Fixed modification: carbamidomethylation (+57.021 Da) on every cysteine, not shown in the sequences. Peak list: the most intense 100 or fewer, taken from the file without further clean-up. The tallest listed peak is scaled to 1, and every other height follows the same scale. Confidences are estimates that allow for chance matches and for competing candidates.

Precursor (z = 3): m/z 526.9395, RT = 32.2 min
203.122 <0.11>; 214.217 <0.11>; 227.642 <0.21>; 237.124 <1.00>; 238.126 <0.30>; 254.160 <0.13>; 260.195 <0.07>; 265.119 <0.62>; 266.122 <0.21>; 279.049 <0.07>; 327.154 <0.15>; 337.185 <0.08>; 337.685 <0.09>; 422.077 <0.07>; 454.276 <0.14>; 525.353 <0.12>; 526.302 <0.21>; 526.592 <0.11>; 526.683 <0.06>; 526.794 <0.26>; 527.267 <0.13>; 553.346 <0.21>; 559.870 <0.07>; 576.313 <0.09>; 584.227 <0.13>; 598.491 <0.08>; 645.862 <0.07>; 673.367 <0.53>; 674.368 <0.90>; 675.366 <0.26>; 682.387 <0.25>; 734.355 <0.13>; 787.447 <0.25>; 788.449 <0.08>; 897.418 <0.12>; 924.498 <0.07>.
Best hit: RPK(lac)VEYSEEELK
Posterior probability: 70%
Observed mass: 1577.797 Da
Fragment assignments:
227.642 b3^2
254.160 b2
260.195 y2
454.276 b3
525.353 a4
553.346 b4
682.387 b5
734.355 y6
897.418 y7

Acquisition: Sample origin: Homo sapiens. Experimental condition: strain: HepG2; material: cells; health: hepatoblastoma; genotype: SIRT1 knockout; extract: lysine lactylation peptide enrichment (pan anti-Kla). Proteolysis: trypsin. Setup: Q Exactive HF, HCD.